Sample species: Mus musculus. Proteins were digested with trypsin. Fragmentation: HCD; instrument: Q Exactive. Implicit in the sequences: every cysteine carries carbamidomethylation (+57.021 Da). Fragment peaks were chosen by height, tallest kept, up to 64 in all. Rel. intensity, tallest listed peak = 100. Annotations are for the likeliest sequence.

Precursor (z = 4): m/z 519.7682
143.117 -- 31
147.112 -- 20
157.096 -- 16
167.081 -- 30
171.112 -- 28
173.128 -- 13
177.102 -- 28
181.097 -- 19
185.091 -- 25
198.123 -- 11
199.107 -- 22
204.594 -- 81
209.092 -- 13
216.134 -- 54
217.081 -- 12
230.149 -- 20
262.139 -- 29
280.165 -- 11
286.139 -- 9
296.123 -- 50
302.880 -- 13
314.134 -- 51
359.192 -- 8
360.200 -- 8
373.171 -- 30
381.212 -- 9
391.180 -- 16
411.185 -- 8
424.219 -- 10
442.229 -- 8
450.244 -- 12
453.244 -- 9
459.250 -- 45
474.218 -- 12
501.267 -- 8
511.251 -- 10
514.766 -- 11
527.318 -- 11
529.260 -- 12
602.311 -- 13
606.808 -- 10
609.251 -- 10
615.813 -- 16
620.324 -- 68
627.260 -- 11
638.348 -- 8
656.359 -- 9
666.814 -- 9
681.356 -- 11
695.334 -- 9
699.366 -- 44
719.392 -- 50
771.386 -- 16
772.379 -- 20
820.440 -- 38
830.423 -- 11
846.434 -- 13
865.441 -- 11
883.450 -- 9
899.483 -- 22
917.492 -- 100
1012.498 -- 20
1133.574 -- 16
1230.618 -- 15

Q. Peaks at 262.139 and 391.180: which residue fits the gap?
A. The two peaks differ by 129.041; this matches glutamate (E), residue mass 129.043.

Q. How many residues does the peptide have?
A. A total of 19 residues.

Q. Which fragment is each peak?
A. 143.117: internal-GL-CO, 147.112: y1, 157.096: internal-PS-CO, 167.081: internal-PS-H2O, 171.112: internal-GL, 177.102: a2, 181.097: internal-PT-H2O, 185.091: internal-PS, 198.123: internal-SK-H2O, 199.107: internal-PT, 216.134: internal-SK, 217.081: internal-SE, 230.149: internal-TK, 262.139: y2, 296.123: internal-PSE-H2O, 314.134: internal-PSE, 359.192: internal-TKE, 360.200: y6^2, 373.171: y3-H2O, 391.180: y3, 411.185: internal-PSEP, 442.229: internal-KPSE, 450.244: y8-H2O^2, 459.250: y8^2, 474.218: internal-TKED, 501.267: y4-H2O, 514.766: y9-H2O^2, 527.318: internal-PTVTK, 602.311: y5-H2O, 606.808: y11-H2O^2, 615.813: y11^2, 620.324: y5, 627.260: internal-PSEPSE, 656.359: internal-PTVTKE, 719.392: y6, 772.379: y14^2, 820.440: y7, 846.434: b8, 899.483: y8-H2O, 917.492: y8, 1133.574: y10, 1230.618: y11

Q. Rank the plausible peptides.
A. FGLSKPSEPSEPTVTKEDK, probability 0.99

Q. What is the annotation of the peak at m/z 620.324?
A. The ion observed at m/z 620.324 is y5. It represents the last 5 residues (TKEDK), charge 1+.

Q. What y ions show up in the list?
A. y1, y2, y3, y5, y6, y7, y8, y10, y11 and y14.

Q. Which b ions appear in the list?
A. b8.

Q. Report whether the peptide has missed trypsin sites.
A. After K16; 1 in total.